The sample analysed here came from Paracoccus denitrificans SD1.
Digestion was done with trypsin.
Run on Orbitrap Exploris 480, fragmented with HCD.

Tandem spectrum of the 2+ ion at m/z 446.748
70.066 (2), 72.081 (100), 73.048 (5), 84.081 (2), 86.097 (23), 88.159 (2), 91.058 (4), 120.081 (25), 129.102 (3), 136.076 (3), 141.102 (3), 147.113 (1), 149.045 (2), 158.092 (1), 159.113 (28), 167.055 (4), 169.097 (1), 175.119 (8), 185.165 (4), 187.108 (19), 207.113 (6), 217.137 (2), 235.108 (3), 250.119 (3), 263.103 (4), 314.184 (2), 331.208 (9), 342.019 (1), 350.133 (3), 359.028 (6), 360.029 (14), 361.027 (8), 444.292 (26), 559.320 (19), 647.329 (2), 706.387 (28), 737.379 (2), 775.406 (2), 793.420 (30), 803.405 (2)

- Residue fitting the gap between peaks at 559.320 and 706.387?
  The residue mass of phenylalanine (F) is 147.068, which matches the gap of 147.067.

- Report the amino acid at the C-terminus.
  R (arginine).

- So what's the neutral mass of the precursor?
  Applying (m/z − 1.00728) × 2 yields 891.481 Da.

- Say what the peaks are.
  V immonium	72.081
y7	793.420
a2	159.113
y6	706.387
y4	444.292
F immonium	120.081
L/I immonium	86.097
y5	559.320
b2	187.108
y3	331.208
y1	175.119
int SF-CO	207.113
int FD	263.103
int SF	235.108
int SFD	350.133
y7-H2O	775.406
y3-NH3	314.184
y1-NH3	158.092
b2-H2O	169.097

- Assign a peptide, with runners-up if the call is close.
  VSFDLGVR (99%)

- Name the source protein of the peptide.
  Ornithine carbamoyltransferase (argF, A1B3N7), residues 61 to 68.

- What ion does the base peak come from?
  Peak m/z 72.081 -> V immonium: the immonium ion of valine.

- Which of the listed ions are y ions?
  y1, y3, y4, y5, y6 and y7.

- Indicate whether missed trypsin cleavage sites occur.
  None were missed.